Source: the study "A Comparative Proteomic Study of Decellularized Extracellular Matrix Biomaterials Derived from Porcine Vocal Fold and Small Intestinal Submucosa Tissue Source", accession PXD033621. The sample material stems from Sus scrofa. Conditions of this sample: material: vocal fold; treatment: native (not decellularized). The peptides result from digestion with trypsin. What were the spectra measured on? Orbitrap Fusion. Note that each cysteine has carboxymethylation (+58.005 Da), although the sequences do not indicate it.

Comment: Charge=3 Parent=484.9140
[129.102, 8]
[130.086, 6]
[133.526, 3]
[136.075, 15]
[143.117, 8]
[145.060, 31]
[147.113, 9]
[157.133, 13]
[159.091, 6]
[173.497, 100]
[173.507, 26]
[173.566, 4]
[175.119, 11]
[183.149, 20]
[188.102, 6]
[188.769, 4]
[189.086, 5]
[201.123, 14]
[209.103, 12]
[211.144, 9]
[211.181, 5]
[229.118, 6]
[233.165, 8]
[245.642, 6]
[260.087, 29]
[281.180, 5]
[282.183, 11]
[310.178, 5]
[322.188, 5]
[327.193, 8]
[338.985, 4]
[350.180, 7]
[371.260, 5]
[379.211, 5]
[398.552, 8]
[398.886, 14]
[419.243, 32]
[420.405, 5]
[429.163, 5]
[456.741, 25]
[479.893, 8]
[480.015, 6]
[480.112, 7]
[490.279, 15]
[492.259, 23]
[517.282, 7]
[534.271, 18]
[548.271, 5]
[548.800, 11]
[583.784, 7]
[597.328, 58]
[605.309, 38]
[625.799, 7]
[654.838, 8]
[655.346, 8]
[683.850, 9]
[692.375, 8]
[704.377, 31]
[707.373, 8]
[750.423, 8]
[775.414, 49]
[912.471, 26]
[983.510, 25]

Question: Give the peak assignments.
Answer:
| m/z | ion |
|---|---|
| 175.12 | y1 +R |
| 419.24 | y3 +ML |
| 534.27 | y4 +D |
| 605.31 | y5 +A |
| 704.38 | y6 +V |
| 775.41 | y7 +A |
| 912.47 | y8 +H |
| 456.74 | y8++ |
| 983.51 | y9 +A |
| 492.26 | y9++ |
| 548.80 | y10++ +I |
| 597.33 | y11++ +P |
| 398.55 | y11+++ |
| 654.84 | y12++ +D |
| 145.06 | b2 +SG |
| 260.09 | b3 +D |
| 183.15 | internal PI-CO |
| 209.10 | internal AH |
| 211.14 | internal PI |
| 282.18 | internal PIA |
| 322.19 | internal IAH |
| 379.21 | internal AHAV |
| 490.28 | internal PIAHA |
| 655.35 | y12++ isotope |

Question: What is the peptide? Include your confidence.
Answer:
  SGDPIAHAVADMLR (high, 99%)